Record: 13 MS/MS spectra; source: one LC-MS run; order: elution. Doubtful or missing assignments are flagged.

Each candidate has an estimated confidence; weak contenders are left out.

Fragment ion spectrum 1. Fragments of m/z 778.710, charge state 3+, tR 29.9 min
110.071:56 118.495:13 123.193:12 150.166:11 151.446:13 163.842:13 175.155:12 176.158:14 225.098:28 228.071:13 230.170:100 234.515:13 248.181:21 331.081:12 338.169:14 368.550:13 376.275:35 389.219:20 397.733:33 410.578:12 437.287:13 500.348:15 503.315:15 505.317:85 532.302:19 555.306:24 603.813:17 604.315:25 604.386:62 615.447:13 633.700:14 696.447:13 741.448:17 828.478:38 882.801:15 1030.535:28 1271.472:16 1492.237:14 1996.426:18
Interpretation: (tmt)-RRHDS(ph)VEN(deam)SDSHVEK(tmt) (80%); (tmt)-RRHDSVENS(ph)DSHVEK(tmt) as its M+1 isotope (5%)
Peaks accounted for (top candidate):
immonium H	110.071
internal SH	225.098
intact tag	230.170
y(1)	376.275
b(4)-NH3++	389.219
b(4)++	397.733
y(2)	505.317
b(8)-H3PO4++	603.813
b(8)-H3PO4++ 13C	604.315
y(3)	604.386
y(4)	741.448
y(5)	828.478
y(7)	1030.535

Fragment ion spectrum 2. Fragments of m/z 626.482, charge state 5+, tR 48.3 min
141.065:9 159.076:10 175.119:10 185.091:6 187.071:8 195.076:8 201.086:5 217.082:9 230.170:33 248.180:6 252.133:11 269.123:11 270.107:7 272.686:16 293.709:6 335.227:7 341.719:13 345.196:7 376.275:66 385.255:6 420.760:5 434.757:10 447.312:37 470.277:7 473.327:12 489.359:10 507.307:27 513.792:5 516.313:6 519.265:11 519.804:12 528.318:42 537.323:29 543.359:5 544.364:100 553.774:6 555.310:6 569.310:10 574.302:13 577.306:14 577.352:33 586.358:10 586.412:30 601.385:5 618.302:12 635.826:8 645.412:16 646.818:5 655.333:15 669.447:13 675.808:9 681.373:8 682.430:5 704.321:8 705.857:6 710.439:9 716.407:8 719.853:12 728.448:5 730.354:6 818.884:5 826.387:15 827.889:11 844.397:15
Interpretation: (tmt)-RRAS(ph)WASEN(deam)GETDAEGT(ph)QM(ox)TPAK(tmt) (45%); (tmt)-RRAS(ph)WAS(ph)ENGETDAEGTQM(ox)TPAK(tmt) as its M+1 isotope (35%); (tmt)-RRAS(ph)WASENGET(ph)DAEGTQM(ox)TPAK(tmt) as its M+1 isotope (5%)
Peaks accounted for (top candidate):
intact tag	230.170
y(3)++	272.686
b(4)-H3PO4++	341.719
y(1)	376.275
b(5)-H3PO4++	434.757
y(2)	447.312
b(6)-H3PO4++	470.277
b(7)-H3PO4++	513.792
b(6)++	519.265
y(3)	544.364
b(7)-H2O++	553.774
b(8)-H2O++	618.302
b(9)-H3PO4++	635.826
y(4)	645.412
b(9)-H2O++	675.808
b(4)-H3PO4	682.430
b(10)-H2O++	704.321
y(5)-CH4SO	728.448

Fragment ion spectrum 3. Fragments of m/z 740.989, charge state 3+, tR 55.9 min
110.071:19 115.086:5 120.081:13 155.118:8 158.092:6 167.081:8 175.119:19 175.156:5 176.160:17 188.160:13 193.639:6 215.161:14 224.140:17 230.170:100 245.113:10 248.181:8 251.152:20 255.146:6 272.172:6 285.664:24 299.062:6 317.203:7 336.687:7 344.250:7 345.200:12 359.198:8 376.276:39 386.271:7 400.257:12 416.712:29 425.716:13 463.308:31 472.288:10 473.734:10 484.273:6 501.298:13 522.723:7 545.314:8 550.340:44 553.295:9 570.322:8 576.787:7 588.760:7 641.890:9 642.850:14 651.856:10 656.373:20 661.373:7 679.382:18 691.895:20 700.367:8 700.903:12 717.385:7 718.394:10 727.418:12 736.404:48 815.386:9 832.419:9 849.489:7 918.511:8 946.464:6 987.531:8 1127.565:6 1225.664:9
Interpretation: (tmt)-RDS(ph)FDNC(cam)S(ph)LGESSK(tmt) as its M+1 isotope (99%)
Peaks accounted for:
immonium F	120.081
b(1)++	193.639
intact tag	230.170
b(2)++	251.152
b(3)-H3PO4++	285.664
b(4)-H3PO4++	359.198
y(1)	376.276
b(1)	386.271
b(5)-H3PO4++	416.712
y(2)	463.308
b(6)-H3PO4++	473.734
b(2)-NH3	484.273
b(2)	501.298
b(6)++	522.723
y(3)	550.340
b(3)-H3PO4	570.322
y(8)++	588.760
y(4)-H2O	661.373
y(4)	679.382
b(4)-H3PO4	717.385
y(5)-H2O	718.394
y(5)	736.404
b(5)-H3PO4	832.419
y(6)	849.489
y(7)-H3PO4	918.511
b(6)-H3PO4	946.464

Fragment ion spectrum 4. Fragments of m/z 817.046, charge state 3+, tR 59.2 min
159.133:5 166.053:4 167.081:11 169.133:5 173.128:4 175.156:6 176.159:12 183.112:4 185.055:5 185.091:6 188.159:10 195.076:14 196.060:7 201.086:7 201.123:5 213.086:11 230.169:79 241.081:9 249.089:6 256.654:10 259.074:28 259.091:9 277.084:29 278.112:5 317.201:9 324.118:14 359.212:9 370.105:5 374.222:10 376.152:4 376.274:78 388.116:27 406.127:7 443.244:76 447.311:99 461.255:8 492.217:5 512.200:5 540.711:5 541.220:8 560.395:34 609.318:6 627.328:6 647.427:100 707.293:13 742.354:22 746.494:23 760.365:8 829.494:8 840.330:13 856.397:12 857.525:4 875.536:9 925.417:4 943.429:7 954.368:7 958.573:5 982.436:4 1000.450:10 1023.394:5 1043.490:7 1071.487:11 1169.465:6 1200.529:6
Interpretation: (tmt)-SGS(ph)PSDNSGAEEM(ox)EVSLAK(tmt) (98%)
Peaks accounted for:
internal PS-H2O	167.081
internal SL-CO	173.128
internal SL-H2O	183.112
internal PS	185.091
internal AE	201.086
internal SL	201.123
intact tag	230.169
internal EE-H2O	241.081
internal EM(ox)-CO	249.089
internal EM(ox)-H2O	259.074
internal EE	259.091
internal EM(ox)	277.084
b(1)	317.201
b(2)	374.222
internal M(ox)EV	376.152
y(1)	376.274
internal EEM(ox)-H2O	388.116
internal EEM(ox)	406.127
b(3)-H3PO4	443.244
y(2)	447.311
b(3)	541.220
y(3)	560.395
b(5)-H3PO4	627.328
y(4)	647.427
b(5)-H2O	707.293
b(6)-H3PO4	742.354
y(5)	746.494
b(6)	840.330
b(7)-H3PO4	856.397
y(6)-H2O	857.525
y(6)	875.536
b(8)-H3PO4	943.429
b(7)	954.368
y(7)-CH4SO	958.573
b(9)-H3PO4	1000.450
b(8)-H2O	1023.394
b(10)-H3PO4	1071.487
b(10)	1169.465
b(11)-H3PO4	1200.529

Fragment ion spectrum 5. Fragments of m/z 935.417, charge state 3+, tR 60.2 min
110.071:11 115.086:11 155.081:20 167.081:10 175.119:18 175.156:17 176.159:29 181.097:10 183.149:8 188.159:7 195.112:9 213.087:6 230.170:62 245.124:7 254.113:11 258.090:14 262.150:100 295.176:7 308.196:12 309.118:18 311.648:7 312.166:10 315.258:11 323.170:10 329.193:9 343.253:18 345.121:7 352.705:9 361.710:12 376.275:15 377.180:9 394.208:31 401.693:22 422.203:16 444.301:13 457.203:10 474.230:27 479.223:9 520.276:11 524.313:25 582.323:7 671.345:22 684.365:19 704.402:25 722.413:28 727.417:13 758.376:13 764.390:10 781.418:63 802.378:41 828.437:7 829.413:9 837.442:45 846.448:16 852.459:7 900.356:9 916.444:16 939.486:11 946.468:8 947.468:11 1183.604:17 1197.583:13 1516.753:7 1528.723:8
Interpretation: (tmt)-S(ph)RS(ph)PT(ph)PPSSAGLGSNSAPPIPDSR (70%); (tmt)-S(ph)RS(ph)PTPPSS(ph)AGLGSNSAPPIPDSR (5%); (tmt)-S(ph)RS(ph)PTPPS(ph)SAGLGSNSAPPIPDSR (5%)
The doubt is over which residue is modified.
Peaks accounted for (top candidate):
y(1)	175.119
intact tag	230.170
y(2)-NH3	245.124
y(2)	262.150
internal PPI	308.196
b(3)-H3PO4++	311.648
y(3)	377.180
y(4)-NH3	457.203
y(4)	474.230
internal PPIPD	520.276
y(6)	684.365
y(7)-NH3	764.390
y(7)	781.418
y(8)	852.459
b(5)-H3PO4	900.356
y(9)	939.486
y(12)	1197.583

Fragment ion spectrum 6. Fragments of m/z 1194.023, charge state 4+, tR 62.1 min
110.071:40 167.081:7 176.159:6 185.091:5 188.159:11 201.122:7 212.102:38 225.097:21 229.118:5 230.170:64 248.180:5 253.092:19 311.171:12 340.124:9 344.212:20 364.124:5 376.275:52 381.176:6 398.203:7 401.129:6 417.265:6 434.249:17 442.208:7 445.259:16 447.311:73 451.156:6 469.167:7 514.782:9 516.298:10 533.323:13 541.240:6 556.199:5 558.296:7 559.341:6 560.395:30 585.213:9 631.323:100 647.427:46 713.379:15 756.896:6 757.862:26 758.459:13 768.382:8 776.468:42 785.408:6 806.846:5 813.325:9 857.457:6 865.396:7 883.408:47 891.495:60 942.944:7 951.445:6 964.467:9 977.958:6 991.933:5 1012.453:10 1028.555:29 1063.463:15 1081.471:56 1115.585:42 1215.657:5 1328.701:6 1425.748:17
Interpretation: (tmt)-NTADHDES(ph)PPRT(ph)PTGNAPSSESDIDISS(ph)PNVSHDESIAK(tmt) (30%); (tmt)-NTADHDES(ph)PPRT(ph)PTGNAPSSES(ph)DIDISSPNVSHDESIAK(tmt) (15%); (tmt)-NTADHDES(ph)PPRT(ph)PTGNAPS(ph)SESDIDISSPNVSHDESIAK(tmt) (10%); (tmt)-NTADHDES(ph)PPRT(ph)PTGNAPSS(ph)ESDIDISSPNVSHDESIAK(tmt) (10%)
The doubt is over which residue is modified.
Peaks accounted for (top candidate):
immonium H	110.071
internal PS-H2O	167.081
internal PS	185.091
internal IS	201.122
internal PN	212.102
internal SH	225.097
internal DI	229.118
intact tag	230.170
internal DH	253.092
internal PNV	311.171
internal SHD	340.124
b(1)	344.212
y(1)	376.275
internal PNVS	398.203
a(2)	417.265
b(6)++	442.208
b(2)	445.259
y(2)	447.311
internal SHDE	469.167
y(7)++	514.782
b(3)	516.298
b(8)-H3PO4++	541.240
y(8)++	558.296
y(3)	560.395
b(4)	631.323
y(4)	647.427
y(11)++	713.379
y(5)-H2O	758.459
b(5)	768.382
y(5)	776.468
b(12)-H3PO4++	806.846
b(6)-H2O	865.396
b(6)	883.408
y(6)	891.495
b(7)	1012.453
y(7)	1028.555
b(8)-H3PO4	1081.471
y(8)	1115.585
y(10)	1328.701
y(11)	1425.748

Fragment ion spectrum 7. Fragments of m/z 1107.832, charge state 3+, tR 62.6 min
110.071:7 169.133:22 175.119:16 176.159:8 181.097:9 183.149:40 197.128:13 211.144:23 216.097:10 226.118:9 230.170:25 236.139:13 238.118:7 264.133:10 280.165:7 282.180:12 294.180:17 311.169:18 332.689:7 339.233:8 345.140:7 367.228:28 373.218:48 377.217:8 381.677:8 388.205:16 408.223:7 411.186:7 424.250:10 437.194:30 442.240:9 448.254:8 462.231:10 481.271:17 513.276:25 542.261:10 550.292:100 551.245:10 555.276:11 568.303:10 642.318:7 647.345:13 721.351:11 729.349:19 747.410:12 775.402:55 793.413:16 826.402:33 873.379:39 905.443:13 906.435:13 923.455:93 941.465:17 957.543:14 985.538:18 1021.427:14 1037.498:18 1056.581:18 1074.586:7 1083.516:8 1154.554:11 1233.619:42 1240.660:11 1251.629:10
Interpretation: (tmt)-HGGS(ph)PQPLATT(ph)PLSQEPVNPPSEAS(ph)PTR (65%); (tmt)-HGGS(ph)PQPLATTPLS(ph)QEPVNPPSEAS(ph)PTR (25%); (tmt)-HGGS(ph)PQPLAT(ph)TPLSQEPVNPPSEAS(ph)PTR (10%)
The doubt is over which residue is modified.
Peaks accounted for (top candidate):
immonium H	110.071
internal PV-CO	169.133
y(1)	175.119
internal PL-CO	183.149
internal PV	197.128
internal PL	211.144
internal SQ	216.097
internal PQ	226.118
intact tag	230.170
internal PLA	282.180
internal PVN	311.169
a(1)	339.233
internal SQE	345.140
b(1)	367.228
y(3)	373.218
b(6)-H3PO4++	388.205
internal PVNP	408.223
internal PPSE	411.186
b(2)	424.250
b(6)++	437.194
y(4)-H3PO4	442.240
y(9)-H3PO4++	462.231
b(3)	481.271
y(5)-H3PO4	513.276
b(8)++	542.261
b(4)-H3PO4	550.292
internal PLSQE	555.276
y(6)-H3PO4	642.318
b(5)-H3PO4	647.345
y(7)-H3PO4	729.349
b(6)-H3PO4	775.402
y(8)-H3PO4	826.402
b(6)	873.379
y(9)-H3PO4	923.455
b(8)-H3PO4	985.538
y(9)	1021.427
y(10)-H3PO4	1037.498
b(9)-H3PO4	1056.581
b(8)	1083.516
b(9)	1154.554
y(12)-H3PO4	1233.619

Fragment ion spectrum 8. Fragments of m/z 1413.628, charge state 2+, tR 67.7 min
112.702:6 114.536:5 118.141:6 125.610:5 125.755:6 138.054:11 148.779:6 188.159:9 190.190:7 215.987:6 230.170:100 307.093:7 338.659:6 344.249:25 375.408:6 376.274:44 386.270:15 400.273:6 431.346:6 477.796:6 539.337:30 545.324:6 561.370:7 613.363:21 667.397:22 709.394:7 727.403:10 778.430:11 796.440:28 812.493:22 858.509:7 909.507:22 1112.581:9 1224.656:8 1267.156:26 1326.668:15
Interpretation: (tmt)-RTGSNIS(ph)GAS(ph)S(ph)DISLDEQYK(tmt) (20%); (tmt)-RTGS(ph)NIS(ph)GASS(ph)DISLDEQYK(tmt) (15%); (tmt)-RTGS(ph)NISGAS(ph)S(ph)DISLDEQYK(tmt) (15%); (tmt)-RTGS(ph)NIS(ph)GAS(ph)SDISLDEQYK(tmt) (10%)
The doubt is over which residue is modified.
Peaks accounted for (top candidate):
intact tag	230.170
y(1)	376.274
b(1)	386.270
y(2)	539.337
b(4)-H2O	613.363
y(3)	667.397
b(5)-H2O	727.403
y(4)-H2O	778.430
y(4)	796.440
b(6)	858.509
y(8)	1224.656

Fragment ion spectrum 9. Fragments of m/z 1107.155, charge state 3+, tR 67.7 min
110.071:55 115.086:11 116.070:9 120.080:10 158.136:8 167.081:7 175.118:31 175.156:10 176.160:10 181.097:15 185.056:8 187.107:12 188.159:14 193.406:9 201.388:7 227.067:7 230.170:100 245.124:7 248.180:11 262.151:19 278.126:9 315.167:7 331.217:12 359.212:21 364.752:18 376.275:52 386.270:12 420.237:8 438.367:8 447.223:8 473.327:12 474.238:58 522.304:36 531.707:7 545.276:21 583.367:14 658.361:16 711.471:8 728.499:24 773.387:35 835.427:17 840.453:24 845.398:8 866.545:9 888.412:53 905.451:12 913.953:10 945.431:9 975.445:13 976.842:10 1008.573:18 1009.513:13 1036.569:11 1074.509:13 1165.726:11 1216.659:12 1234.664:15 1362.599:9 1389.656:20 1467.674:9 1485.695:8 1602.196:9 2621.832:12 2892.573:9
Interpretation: (tmt)-EDALDDSVSS(ph)SS(ph)VHAS(ph)PLASS(ph)PVRK(tmt) (15%); (tmt)-EDALDDSVSSS(ph)S(ph)VHAS(ph)PLASS(ph)PVRK(tmt) (15%); (tmt)-EDALDDSVSS(ph)S(ph)SVHAS(ph)PLASS(ph)PVRK(tmt) (10%); (tmt)-EDALDDSVS(ph)SSS(ph)VHAS(ph)PLASS(ph)PVRK(tmt) (10%)
The doubt is over which residue is modified.
Peaks accounted for (top candidate):
immonium H	110.071
intact tag	230.170
a(1)	331.217
b(1)	359.212
y(4)++	364.752
y(1)	376.275
b(2)	474.238
b(3)	545.276
y(9)-H3PO4++	583.367
b(4)	658.361
y(4)-NH3	711.471
y(4)	728.499
b(5)	773.387
b(6)	888.412
b(7)	975.445
b(8)	1074.509
y(9)-H3PO4	1165.726

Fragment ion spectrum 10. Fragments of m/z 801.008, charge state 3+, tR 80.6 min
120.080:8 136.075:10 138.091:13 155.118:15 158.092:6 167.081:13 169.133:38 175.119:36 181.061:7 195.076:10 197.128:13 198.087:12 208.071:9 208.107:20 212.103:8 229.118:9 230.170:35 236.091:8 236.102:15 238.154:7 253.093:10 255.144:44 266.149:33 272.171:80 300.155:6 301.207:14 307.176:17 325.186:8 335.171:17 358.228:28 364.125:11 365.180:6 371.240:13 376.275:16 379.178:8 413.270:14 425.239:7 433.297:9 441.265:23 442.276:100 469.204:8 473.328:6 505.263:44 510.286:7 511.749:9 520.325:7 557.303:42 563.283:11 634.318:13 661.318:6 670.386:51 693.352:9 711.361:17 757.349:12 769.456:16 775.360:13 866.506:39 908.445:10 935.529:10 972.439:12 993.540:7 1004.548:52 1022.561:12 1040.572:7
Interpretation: (tmt)-AGM(ox)SS(ph)NQS(ph)ISS(ph)PVLDAVPR (50%); (tmt)-AGM(ox)S(ph)SNQS(ph)ISS(ph)PVLDAVPR (35%)
The doubt is over which residue is modified.
Peaks accounted for (top candidate):
y(1)-NH3	158.092
internal PV-CO	169.133
y(1)	175.119
internal PV	197.128
internal LD	229.118
intact tag	230.170
y(2)-NH3	255.144
y(2)	272.171
internal LDA	300.155
b(1)	301.207
b(2)	358.228
internal S(ph)PV	364.125
y(3)	371.240
internal PVLD	425.239
b(3)-CH4SO	441.265
y(4)	442.276
b(3)	505.263
y(5)	557.303
b(5)-H3PO4	661.318
y(6)	670.386
y(7)	769.456
b(6)-H3PO4	775.360
y(8)	866.506
y(9)-H3PO4	935.529
y(10)-H3PO4	1022.561

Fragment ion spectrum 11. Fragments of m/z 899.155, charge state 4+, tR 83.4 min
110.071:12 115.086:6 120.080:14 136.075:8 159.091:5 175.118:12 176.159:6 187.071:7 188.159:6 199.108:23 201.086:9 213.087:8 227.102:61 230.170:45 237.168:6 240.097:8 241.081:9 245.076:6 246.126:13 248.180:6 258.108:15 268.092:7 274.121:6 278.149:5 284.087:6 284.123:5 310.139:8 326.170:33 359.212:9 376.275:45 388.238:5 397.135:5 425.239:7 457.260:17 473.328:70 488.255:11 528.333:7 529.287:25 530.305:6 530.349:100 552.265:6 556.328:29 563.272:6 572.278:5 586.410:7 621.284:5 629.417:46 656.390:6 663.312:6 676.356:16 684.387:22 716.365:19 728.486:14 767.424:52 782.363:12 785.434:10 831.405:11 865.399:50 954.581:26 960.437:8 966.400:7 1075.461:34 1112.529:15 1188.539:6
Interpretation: (tmt)-TGS(ph)VQT(ph)PPDLES(ph)SEEVDAAEGAPEVVGPK(tmt) (40%); (tmt)-TGS(ph)VQT(ph)PPDLESS(ph)EEVDAAEGAPEVVGPK(tmt) (40%); (tmt)-TGS(ph)VQTPPDLES(ph)S(ph)EEVDAAEGAPEVVGPK(tmt) (5%)
The doubt is over which residue is modified.
Peaks accounted for (top candidate):
internal DA	187.071
internal PE-CO	199.108
internal AE	201.086
internal PD	213.087
internal PE	227.102
intact tag	230.170
y(2)++	237.168
internal DAA	258.108
internal PPD	310.139
internal PDL	326.170
y(1)	376.275
b(2)	388.238
internal PEVV	425.239
b(3)-H3PO4	457.260
y(2)	473.328
y(3)	530.349
internal PPDLE	552.265
b(4)-H3PO4	556.328
y(4)	629.417
b(5)-H3PO4	684.387
y(5)	728.486
b(5)	782.363
b(6)-H3PO4	865.399
y(7)	954.581

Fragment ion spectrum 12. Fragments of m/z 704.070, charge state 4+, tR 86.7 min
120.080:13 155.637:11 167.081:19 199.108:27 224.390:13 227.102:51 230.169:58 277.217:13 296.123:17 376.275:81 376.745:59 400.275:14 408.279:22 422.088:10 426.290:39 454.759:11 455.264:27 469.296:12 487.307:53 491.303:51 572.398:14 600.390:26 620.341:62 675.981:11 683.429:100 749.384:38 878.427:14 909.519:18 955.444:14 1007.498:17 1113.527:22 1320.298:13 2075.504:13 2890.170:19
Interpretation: (tmt)-LGSLT(ph)PEIVST(ph)PSS(ph)PEEEDK(tmt) (35%); (tmt)-LGSLT(ph)PEIVS(ph)T(ph)PSSPEEEDK(tmt) (15%); (tmt)-LGSLT(ph)PEIVS(ph)TPSS(ph)PEEEDK(tmt) (15%); (tmt)-LGSLT(ph)PEIVSTPS(ph)S(ph)PEEEDK(tmt) (15%)
The doubt is over which residue is modified.
Peaks accounted for (top candidate):
internal PE-CO	199.108
internal PE	227.102
intact tag	230.169
y(1)	376.275
b(2)	400.275
b(3)-H2O	469.296
b(3)	487.307
y(2)	491.303
a(4)	572.398
b(4)	600.390
y(3)	620.341
b(5)-H3PO4	683.429
y(4)	749.384
y(5)	878.427
b(7)-H3PO4	909.519
b(7)	1007.498

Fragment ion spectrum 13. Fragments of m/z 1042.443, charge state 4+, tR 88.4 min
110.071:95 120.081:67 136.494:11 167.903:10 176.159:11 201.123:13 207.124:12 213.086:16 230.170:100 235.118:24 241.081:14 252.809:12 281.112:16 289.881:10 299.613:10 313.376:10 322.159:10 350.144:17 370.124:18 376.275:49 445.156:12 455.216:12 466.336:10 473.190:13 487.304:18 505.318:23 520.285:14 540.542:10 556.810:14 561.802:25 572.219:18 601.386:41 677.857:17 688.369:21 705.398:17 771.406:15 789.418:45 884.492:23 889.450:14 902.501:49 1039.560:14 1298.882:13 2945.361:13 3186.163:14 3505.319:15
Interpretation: (tmt)-SLEETLHTVDLS(ph)S(ph)DDDLPHDEEALEDS(ph)AEEK(tmt) (40%); (tmt)-SLEETLHT(ph)VDLS(ph)SDDDLPHDEEALEDS(ph)AEEK(tmt) (20%); (tmt)-SLEETLHT(ph)VDLSS(ph)DDDLPHDEEALEDS(ph)AEEK(tmt) (15%)
The doubt is over which residue is modified.
Peaks accounted for (top candidate):
immonium H	110.071
internal TV	201.123
internal PH-CO	207.124
intact tag	230.170
internal PH	235.118
internal PHD	350.144
y(1)	376.275
internal DEEA	445.156
y(2)-H2O	487.304
y(2)	505.318
b(7)++	520.285
b(8)-H2O++	561.802
b(10)++	677.857
b(4)	688.369
y(4)	705.398
b(5)-H2O	771.406
b(5)	789.418
b(6)-H2O	884.492
y(6)-H3PO4	889.450
b(6)	902.501
b(7)	1039.560

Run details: Material from Homo sapiens was analysed. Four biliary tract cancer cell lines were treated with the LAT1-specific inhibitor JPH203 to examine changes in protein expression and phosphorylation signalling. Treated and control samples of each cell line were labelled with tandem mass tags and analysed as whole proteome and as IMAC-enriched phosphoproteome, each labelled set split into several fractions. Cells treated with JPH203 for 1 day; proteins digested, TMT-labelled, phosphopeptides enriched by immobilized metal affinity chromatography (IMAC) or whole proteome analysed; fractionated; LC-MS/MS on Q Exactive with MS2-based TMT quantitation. Digestion protease: trypsin. The spectra were recorded on Q Exactive.